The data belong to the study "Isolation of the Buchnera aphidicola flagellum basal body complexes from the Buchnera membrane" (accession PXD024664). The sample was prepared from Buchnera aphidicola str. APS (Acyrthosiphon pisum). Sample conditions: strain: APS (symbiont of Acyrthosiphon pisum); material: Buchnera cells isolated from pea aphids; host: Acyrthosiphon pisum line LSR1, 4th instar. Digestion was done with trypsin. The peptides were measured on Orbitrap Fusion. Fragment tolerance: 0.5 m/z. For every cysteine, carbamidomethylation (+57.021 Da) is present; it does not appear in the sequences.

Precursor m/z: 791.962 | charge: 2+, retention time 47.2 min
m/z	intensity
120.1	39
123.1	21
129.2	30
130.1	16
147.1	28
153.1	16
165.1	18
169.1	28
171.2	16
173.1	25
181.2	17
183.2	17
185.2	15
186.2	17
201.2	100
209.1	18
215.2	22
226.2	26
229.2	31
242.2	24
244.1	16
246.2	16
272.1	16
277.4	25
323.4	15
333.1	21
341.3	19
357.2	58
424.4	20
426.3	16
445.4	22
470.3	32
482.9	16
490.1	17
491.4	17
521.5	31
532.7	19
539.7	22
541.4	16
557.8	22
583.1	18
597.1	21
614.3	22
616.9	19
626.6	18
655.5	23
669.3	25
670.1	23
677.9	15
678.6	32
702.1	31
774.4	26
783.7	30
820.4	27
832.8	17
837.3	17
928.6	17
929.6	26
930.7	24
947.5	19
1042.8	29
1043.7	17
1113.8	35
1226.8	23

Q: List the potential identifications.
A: DIQLALNKLENALK
Certainty: very strong, 99%
Next best: nothing close

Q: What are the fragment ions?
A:
- 201.2: a(2)
- 357.2: b(3)
- 1113.8: y(10)
- 470.3: b(4)
- 229.2: b(2)
- 129.2: y(1)-H2O
- 1042.8: y(9)
- 147.1: y(1)
- 929.6: y(8)
- 242.2: y(2)-H2O
- 1226.8: y(11)
- 445.4: y(4)
- 1043.7: y(9) 13C
- 541.4: b(5)

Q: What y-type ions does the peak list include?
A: y1, y4, y8, y9, y10 and y11.